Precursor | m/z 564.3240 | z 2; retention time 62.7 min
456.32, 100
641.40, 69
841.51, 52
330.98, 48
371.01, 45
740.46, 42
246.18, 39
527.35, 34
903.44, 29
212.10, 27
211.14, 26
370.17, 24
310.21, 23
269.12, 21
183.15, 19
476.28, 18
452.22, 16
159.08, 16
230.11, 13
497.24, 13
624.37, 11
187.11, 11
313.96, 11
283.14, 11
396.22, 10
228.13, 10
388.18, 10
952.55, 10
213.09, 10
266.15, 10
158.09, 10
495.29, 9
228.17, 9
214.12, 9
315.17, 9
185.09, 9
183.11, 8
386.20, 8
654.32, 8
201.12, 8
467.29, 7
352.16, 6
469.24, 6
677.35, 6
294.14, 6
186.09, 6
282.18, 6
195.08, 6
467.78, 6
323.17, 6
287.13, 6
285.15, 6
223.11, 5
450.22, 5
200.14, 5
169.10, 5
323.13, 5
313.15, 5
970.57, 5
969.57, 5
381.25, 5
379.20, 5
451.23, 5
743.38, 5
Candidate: GTQTVNAPLVK (70%)
Ions assigned:
456.32 y4
641.40 y6
841.51 y8
740.46 y7
246.18 y2
527.35 y5
212.10 TQ-H2O internal
211.14 PL internal
370.17 b4-H2O
310.21 PLV internal
269.12 b3-H2O
183.15 PL-CO internal
476.28 y9-H2O++
159.08 b2
230.11 TQ internal
624.37 y6-NH3
283.14 NAP internal
396.22 NAPL internal
388.18 b4
952.55 y9-NH3
158.09 NA-CO internal
228.17 y2-H2O
214.12 VN internal
315.17 TVN internal
183.11 TV-H2O internal
386.20 TVNA internal
654.32 b7-H2O
201.12 TV internal
469.24 b5-H2O
186.09 NA internal
282.18 APL internal
287.13 b3
285.15 VNA internal
169.10 AP internal
970.57 y9 iso1
969.57 y9
381.25 APLV internal

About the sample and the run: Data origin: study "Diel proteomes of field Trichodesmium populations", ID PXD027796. Experimental condition: organism: Trichodesmium; material: colonies of mixed morphology; setting: open ocean surface, subtropical Atlantic; extract: SDS protein extract, tryptic digest. Cleavage enzyme: trypsin. Acquired on Q Exactive HF.